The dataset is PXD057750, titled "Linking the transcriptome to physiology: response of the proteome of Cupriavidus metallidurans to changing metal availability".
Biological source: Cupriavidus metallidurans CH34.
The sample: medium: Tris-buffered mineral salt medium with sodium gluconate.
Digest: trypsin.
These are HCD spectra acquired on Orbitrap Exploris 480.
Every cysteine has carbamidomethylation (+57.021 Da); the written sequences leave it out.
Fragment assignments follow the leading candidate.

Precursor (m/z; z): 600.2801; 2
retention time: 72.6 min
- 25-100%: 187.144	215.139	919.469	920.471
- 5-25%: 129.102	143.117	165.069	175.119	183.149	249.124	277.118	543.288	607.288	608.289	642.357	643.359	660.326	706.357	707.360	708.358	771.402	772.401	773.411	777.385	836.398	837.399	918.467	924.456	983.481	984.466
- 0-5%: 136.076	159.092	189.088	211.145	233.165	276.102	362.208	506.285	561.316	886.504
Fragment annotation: imm. W (159.092), y1 (175.119), b2 (276.102), y4 (561.316), y6 (777.385), y7 (924.456)
Call: M[+15.9949]QFSESWLR
Confidence in the match: 90%
Modified residues: oxidation on M1; Molecular formula: C53H78N14O16S; Mass error: +1.3 ppm; Share of listed intensity explained: 8%; Backbone bonds with an ion: 4 of 8; Protein's organism: Cupriavidus metallidurans; Precursor neutral mass: 1198.546 Da; Stretches of unproven order: M1-Q2, S4-E5, S6-L8